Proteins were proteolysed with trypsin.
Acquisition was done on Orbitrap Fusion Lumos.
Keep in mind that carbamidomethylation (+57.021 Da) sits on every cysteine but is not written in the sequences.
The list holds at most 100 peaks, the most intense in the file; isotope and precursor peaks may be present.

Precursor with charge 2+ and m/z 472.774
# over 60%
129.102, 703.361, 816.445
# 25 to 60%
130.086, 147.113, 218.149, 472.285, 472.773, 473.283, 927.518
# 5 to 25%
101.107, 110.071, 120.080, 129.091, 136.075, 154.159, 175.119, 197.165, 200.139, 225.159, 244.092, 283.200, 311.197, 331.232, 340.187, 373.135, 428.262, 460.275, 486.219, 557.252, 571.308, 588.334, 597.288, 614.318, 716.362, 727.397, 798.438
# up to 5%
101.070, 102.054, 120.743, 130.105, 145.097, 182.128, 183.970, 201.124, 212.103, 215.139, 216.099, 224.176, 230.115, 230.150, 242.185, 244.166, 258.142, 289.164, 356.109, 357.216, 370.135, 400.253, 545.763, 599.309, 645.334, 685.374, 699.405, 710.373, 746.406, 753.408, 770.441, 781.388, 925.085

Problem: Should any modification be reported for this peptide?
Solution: No, nothing to report.

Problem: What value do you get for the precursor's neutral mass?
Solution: Evaluating 2 × (m/z − 1.00728) gives 943.533 Da.

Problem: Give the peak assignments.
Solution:
129.102 y1-18
816.445 y7
703.361 y6
472.773 precursor(2+)
147.113 y1
218.149 y2
130.086 y1-17
614.318 b5
373.135 internal-DQE
486.219 internal-LDQE
727.397 b6
588.334 y5
331.232 y3
597.288 b5-17
244.092 internal-DQ
340.187 b3-17
460.275 y4
571.308 y5-17
798.438 b7
200.139 y2-18
101.107 a1
225.159 b2-17
699.405 a6
357.216 b3
201.124 y2-17
242.185 b2
710.373 b6-17
101.070 immonium Q
770.441 a7
102.054 immonium E
130.105 y1-18 isotope
224.176 b2-18
216.099 internal-DQ-28

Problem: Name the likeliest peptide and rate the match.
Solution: {"KLDQELAK": 0.99}

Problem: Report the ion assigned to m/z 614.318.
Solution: m/z 614.318: b5, the first 5 residues (KLDQE), charge 1+.